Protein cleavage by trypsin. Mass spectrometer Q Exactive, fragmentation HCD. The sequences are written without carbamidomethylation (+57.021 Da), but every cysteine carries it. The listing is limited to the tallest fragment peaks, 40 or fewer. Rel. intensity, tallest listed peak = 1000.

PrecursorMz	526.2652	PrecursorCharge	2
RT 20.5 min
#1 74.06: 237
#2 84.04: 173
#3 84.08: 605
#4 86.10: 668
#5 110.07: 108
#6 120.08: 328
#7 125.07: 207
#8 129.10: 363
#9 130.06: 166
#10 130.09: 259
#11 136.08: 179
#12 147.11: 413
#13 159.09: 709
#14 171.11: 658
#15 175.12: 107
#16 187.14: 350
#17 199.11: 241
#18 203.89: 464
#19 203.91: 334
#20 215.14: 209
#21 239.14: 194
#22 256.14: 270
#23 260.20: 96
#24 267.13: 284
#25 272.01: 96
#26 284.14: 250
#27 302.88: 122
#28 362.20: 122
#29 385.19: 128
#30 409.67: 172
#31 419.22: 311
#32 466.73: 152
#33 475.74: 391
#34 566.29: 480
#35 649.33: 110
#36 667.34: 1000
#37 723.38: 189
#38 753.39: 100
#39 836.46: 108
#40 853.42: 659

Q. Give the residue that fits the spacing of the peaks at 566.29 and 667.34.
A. The distance between the peaks is 101.05, which fits the residue mass of threonine (T), 101.05.

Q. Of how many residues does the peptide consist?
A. The peptide is 10 residues long.

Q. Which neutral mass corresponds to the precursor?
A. 1050.516 Da, calculated as (m/z − 1.00728) × 2.

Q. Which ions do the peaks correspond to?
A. 147.11 y1, 362.20 y4, 419.22 y5, 566.29 y6, 667.34 y7, 853.42 y8, 475.74 y9 2+, 199.11 b2, 385.19 b3, 129.10 y1-H2O, 130.09 y1-NH3, 649.33 y7-H2O, 466.73 y9-H2O 2+, 74.06 a1, 171.11 a2, 256.14 int(PW-CO), 284.14 int(PW), 84.08 imm. K-NH3, 120.08 imm. F, 159.09 imm. W

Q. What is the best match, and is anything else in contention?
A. TPWTFGGGTK
How sure: confident, 99%
Close rivals: nothing close